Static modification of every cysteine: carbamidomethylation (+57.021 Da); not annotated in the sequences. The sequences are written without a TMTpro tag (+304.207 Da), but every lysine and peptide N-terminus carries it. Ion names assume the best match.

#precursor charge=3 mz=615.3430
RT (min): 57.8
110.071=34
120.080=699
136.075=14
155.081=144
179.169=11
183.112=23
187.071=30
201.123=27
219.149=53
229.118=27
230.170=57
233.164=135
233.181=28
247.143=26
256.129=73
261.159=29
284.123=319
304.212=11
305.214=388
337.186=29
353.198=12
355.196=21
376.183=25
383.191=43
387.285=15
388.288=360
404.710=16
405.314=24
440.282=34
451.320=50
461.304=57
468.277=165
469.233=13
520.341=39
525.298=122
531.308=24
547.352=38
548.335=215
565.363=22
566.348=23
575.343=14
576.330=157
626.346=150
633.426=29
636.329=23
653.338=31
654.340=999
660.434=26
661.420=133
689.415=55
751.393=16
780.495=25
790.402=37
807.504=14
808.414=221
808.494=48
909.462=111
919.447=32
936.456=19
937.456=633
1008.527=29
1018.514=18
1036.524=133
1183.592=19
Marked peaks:
451.320: y1 +K
548.335: y2 +N[Ammonia-loss]
661.420: y3 +I
808.494: y4 +F
468.277: b1 +Y
525.298: b2 +G
654.340: b3 +E
751.393: b4 +P
808.414: b5 +G
937.456: b6 +E
1036.524: b7 +V
1183.592: b8 +F
531.308: y2-NH3
636.329: b3-H2O
790.402: b5-H2O
919.447: b6-H2O
1018.514: b7-H2O
440.282: a1
626.346: a3
909.462: a6
1008.527: a7
155.081: internal PG
187.071: internal GE
201.123: internal EV-CO
219.149: internal VF-CO
229.118: internal EV
233.164: internal FI-CO
247.143: internal VF
261.159: internal FI
284.123: internal GEP
376.183: internal EVF
383.191: internal PGEV
120.080: immonium F
136.075: immonium Y
305.214: intact tag
Top hit: YGEPGEVFIN[Ammonia-loss]K, probability 75%
Observed mass: 1843.007 Da

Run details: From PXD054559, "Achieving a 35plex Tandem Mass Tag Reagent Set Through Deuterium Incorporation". Species: Homo sapiens. Recorded for this sample: material: cells. The digesting enzyme was trypsin. The data were collected using HCD fragmentation.